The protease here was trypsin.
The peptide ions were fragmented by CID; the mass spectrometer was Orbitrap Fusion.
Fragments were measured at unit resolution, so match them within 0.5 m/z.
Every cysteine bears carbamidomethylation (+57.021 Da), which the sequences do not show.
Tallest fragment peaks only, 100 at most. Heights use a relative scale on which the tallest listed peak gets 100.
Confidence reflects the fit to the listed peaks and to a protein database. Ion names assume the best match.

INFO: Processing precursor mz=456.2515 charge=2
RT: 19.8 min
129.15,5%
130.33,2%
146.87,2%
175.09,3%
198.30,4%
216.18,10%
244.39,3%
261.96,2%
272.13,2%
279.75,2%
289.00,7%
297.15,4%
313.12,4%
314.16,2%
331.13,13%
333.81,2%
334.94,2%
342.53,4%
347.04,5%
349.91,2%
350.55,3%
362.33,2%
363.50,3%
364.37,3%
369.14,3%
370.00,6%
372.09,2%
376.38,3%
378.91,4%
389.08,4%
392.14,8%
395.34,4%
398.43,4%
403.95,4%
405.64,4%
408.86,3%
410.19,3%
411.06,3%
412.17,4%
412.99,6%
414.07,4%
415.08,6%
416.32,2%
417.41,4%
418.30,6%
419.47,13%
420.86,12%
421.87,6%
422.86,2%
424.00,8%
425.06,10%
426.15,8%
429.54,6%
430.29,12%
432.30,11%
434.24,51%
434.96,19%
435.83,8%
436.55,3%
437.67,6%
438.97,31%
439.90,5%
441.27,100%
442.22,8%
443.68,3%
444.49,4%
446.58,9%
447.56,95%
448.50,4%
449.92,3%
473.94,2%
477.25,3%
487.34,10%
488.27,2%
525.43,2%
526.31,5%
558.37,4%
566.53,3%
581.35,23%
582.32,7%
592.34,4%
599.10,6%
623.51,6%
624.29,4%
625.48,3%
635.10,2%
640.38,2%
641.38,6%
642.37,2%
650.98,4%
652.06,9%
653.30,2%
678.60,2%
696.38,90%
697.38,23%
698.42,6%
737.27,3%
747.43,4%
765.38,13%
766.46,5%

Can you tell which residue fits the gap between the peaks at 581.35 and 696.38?
Gap: 115.03 | Match: aspartate (D) | Residue mass: 115.03

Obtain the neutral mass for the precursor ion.
From (m/z − 1.00728) × 2 we get 910.488 Da.

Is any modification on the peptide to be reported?
Nope.

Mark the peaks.
418.30 -> y(4), 581.35 -> y(5), 696.38 -> y(6), 216.18 -> b(2), 331.13 -> b(3), 765.38 -> b(7), 129.15 -> y(1)-H2O, 313.12 -> b(3)-H2O, 477.25 -> b(4)-NH3, 747.43 -> b(7)-H2O, 447.56 -> precursor-H2O^2, 582.32 -> y(5)+i, 697.38 -> y(6)+i, 766.46 -> b(7)+i

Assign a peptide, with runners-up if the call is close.
  SKDYSAIK - 98%

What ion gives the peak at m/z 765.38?
The peak at m/z 765.38 comes from b(7), that is, the first 7 residues (SKDYSAI), charge 1+.